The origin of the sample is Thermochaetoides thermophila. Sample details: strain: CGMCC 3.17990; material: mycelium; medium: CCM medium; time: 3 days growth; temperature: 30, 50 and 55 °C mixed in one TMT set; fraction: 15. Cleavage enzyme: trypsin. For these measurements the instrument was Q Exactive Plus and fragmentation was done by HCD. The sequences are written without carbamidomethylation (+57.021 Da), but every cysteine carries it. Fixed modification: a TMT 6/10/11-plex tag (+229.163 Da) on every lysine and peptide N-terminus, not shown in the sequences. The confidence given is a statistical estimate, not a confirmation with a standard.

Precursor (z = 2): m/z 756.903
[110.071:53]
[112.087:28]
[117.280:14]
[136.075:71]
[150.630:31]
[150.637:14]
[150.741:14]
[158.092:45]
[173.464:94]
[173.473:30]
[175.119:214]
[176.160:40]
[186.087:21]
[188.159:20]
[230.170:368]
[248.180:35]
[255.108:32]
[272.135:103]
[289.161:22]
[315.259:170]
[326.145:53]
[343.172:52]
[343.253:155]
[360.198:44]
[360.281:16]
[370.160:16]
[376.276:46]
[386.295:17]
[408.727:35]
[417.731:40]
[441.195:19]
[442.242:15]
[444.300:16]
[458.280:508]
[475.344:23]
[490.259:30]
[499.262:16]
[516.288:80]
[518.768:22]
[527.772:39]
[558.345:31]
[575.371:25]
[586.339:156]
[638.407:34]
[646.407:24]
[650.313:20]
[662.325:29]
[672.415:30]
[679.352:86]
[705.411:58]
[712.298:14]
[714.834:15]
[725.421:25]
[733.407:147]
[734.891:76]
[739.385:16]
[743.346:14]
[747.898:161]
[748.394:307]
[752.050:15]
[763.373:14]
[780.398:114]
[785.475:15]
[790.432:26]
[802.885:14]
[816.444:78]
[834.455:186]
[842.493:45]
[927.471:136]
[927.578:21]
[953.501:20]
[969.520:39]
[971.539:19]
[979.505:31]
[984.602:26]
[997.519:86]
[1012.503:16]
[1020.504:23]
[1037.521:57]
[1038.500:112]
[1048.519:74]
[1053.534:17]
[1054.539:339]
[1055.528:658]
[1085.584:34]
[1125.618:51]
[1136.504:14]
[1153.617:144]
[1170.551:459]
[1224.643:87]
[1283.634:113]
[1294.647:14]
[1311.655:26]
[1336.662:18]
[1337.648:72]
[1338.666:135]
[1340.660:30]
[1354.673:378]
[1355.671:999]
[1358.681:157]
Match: IDQFTYGVANR, probability 0.99
PTMs: only the fixed ones; Molecular formula: C65[13C]4H106N17[15N]O20; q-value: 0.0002; From protein: Glutamine synthetase (CTHT_0003770, G0RZQ2); Position in protein: 306-316; Taxon: Chaetomium thermophilum
Annotation:
112.087	imm(R-NH3)
136.075	imm(Y)
158.092	y1-NH3
175.119	y1
186.087	internal-AN
230.170	tag ion
272.135	y2-NH3
289.161	y2
315.259	a1
343.172	y3-NH3
343.253	b1
360.198	y3
442.242	y4-NH3
458.280	b2
499.262	y5-NH3
516.288	y5
558.345	a3
586.339	b3
662.325	y6-NH3
679.352	y6
705.411	a4
733.407	b4
747.898	p-H2O²⁺
748.394	p-NH3²⁺
763.373	y7-NH3
780.398	y7
816.444	b5-H2O
834.455	b5
927.471	y8
969.520	a6
979.505	b6-H2O
997.519	b6
1037.521	b7-NH3
1038.500	y9-NH3
1054.539	b7
1055.528	y9
1125.618	a8
1153.617	b8
1170.551	y10
1224.643	b9